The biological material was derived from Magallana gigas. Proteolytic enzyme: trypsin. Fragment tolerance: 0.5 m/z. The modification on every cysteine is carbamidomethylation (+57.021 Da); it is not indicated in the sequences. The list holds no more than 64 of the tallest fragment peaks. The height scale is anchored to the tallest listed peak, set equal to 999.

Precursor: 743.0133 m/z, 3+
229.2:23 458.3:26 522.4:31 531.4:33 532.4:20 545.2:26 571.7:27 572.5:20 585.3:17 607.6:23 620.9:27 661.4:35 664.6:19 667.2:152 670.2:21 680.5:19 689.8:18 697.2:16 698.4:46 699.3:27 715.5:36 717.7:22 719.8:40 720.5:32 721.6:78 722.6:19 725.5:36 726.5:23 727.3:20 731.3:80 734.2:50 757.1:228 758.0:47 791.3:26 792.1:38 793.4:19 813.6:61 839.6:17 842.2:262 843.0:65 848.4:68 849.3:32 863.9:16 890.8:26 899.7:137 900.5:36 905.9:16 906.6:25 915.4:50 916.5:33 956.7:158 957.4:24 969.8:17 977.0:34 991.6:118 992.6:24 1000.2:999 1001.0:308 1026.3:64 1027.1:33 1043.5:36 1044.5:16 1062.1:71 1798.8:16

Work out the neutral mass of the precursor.
(m/z − 1.00728) × 3 = 2226.018 Da.

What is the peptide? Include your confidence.
DISNDGIADIAVGAPFEDDHR (99%)

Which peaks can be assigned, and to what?
b2 229.2, y7^2+ 458.3, y9^2+ 522.4, b5 545.2, y10^2+ 571.7, y11^2+ 607.6, y19^3+ 667.2, b7-NH3 698.4, b7-NH3 isotope 699.3, b7 715.5, y13^2+ 721.6, y14^2+ 757.1, y15^2+ 813.6, y16^2+ 842.2, y17^2+ 899.7, y7 915.4, y7 isotope 916.5, y18^2+ 956.7, y19^2+ 1000.2, y9-NH3 1026.3, y9 1043.5, y9 isotope 1044.5

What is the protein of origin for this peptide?
Integrin alpha first immunoglubulin-like domain-containing protein (A0A8W8MHK6), residues 380 to 400; it is shared, with other genes numbering 3.

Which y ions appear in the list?
y7, y9, y10, y11, y13, y14, y15, y16, y17, y18 and y19.

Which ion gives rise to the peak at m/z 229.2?
The signal at m/z 229.2 corresponds to b2, namely the first 2 residues (DI), charge 1+.